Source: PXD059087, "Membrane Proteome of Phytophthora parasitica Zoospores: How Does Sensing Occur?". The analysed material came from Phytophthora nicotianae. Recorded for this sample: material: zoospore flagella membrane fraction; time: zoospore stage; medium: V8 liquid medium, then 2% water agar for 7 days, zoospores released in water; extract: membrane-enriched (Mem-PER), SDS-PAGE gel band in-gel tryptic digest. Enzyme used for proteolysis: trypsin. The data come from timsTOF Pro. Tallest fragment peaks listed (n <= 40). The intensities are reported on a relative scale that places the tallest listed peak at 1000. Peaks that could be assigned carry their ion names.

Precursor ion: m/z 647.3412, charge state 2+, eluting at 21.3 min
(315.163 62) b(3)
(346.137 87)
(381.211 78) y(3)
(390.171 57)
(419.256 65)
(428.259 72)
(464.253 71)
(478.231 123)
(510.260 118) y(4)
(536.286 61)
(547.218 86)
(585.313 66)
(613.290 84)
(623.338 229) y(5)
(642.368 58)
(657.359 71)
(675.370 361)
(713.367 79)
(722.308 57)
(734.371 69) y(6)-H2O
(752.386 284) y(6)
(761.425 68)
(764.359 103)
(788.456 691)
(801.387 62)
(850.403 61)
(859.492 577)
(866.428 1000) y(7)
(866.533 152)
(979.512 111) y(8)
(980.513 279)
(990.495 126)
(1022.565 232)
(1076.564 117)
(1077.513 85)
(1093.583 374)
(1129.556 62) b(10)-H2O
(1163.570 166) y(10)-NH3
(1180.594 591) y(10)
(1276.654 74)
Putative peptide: ISNINELEYAK [0.99]
Monoisotopic mass: 1292.6612 Da; Matched intensity: 39%; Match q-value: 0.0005